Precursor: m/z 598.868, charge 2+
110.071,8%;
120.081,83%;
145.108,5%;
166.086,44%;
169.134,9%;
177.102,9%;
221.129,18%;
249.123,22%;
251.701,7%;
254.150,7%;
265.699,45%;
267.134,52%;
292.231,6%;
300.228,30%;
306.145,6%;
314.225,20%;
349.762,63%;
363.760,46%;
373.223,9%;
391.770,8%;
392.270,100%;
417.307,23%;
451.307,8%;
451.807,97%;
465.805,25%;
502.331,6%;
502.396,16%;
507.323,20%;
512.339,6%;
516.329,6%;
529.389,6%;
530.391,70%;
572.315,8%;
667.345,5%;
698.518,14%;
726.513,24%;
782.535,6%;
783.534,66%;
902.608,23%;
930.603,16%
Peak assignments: {"imm. F": 120.081, "tag ion": 145.108, "y1": 166.086, "y2-H2O": 249.123, "int(PVG)": 254.150, "y2": 267.134, "int(GFT)": 306.145, "b4++": 363.760, "b5++": 392.270, "b1": 417.307, "b6++": 465.805, "a2": 502.396, "b7-H2O++": 507.323, "b7++": 516.329, "b2": 530.391, "y6": 667.345, "a4": 698.518, "b4": 726.513, "b5": 783.534, "a6": 902.608, "b6": 930.603}
Sequence: (itraq4)-K(itraq4)LPVGFTF, confident, 99%
PTMs: an iTRAQ 4-plex tag on the N-terminus and an iTRAQ 4-plex tag on K1
Chemical formula: C54[13C]6H93N11[15N]2O12
Calculated monoisotopic mass: 1195.7209 Da
Cleavages seen: 6 of 7
Organism: Mus musculus
Measured neutral mass: 1195.721 Da
Order not shown by the fragments: P3-V4

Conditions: Sample from Mus musculus. Sample details: material: sperm; itraq mix: Cmtm4 knockout and wild type. Digestion protease: trypsin. Which instrument? Q Exactive.